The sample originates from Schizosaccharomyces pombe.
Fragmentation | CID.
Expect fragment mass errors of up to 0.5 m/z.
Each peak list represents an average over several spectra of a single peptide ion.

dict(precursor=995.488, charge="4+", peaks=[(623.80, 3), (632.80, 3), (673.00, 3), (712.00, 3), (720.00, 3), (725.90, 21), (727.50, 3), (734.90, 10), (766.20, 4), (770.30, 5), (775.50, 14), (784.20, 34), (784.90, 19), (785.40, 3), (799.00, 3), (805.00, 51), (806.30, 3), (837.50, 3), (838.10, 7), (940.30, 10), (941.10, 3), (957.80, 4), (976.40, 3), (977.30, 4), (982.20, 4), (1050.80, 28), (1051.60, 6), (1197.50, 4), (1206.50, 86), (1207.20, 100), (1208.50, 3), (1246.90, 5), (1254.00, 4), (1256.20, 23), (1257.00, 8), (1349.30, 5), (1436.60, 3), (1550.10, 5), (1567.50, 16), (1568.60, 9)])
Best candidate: QIVMDAEHALSSWVPSQPAVNFVKPQIEDDAQSDAR (90%)
Mods: none; Calculated monoisotopic mass: 3977.9218 Da; Bonds covered: 6 of 35; From protein: Probable sphingolipid long chain base-responsive protein pil1 (pil1, O74960); Location: 249-284
Annotated peaks:
1206.50,y(22)(2+)
805.00,y(22)(3+)
784.20,b(14)(2+)
1050.80,y(19)(2+)
1256.20,y(23)(2+)
725.90,b(13)-H2O(2+)
1567.50,b(14)
775.50,b(14)-H2O(2+)
940.30,b(17)(2+)
734.90,b(13)(2+)
1568.60,b(14) M+1
1349.30,y(24)(2+)
770.30,b(7)-NH3
1254.00,b(23)(2+)
673.00,y(12)(2+)